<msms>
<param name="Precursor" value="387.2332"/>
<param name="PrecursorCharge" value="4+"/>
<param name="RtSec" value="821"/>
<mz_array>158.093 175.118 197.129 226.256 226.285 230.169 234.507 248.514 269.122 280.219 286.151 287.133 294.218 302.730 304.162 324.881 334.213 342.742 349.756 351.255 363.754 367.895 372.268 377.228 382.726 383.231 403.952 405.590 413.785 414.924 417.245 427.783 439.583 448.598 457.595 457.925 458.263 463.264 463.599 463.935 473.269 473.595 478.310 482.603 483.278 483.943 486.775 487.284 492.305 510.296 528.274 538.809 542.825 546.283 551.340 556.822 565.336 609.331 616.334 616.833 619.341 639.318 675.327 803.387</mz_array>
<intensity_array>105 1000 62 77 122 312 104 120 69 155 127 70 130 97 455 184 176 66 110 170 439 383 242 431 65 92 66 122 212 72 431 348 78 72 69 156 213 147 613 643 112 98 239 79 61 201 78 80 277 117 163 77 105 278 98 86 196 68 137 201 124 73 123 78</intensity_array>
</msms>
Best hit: [TMT6plex]-K[TMT6plex]RQEEIER, low, 50%; or [TMT6plex]-K[TMT6plex]RQEELER, low, 50%
The I/L forms fit the peaks equally well.
Fragment ions for the leading candidate: {"y1 +R": 175.118, "y2 +E": 304.162, "y3 +I": 417.245, "y4 +E": 546.283, "y5 +E": 675.327, "y6 +Q": 803.387, "b1++ +[TMT6plex]-K[TMT6plex]": 294.218, "b2++ +R": 372.268, "b2+++": 248.514, "b4+++ +QE": 334.213, "b5++ +E": 565.336, "b5+++": 377.228, "b6+++ +I": 414.924, "y1-NH3": 158.093, "y2-H2O": 286.151, "y2-NH3": 287.133, "y4-H2O": 528.274, "b2-NH3++": 363.754, "b3-NH3++": 427.783, "b4-NH3++": 492.305, "b5-NH3++": 556.822, "parent-H2O++++": 382.726, "cleaved tag": 230.169}

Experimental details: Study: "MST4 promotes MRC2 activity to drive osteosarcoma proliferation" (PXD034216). The specimen is from Homo sapiens. The sample: strain: SaOS-2; material: osteosarcoma cells; tmt mix: MST4 overexpression and empty vector control, three replicates each. Enzyme: trypsin. MS instrument: Orbitrap Fusion | fragmentation: HCD.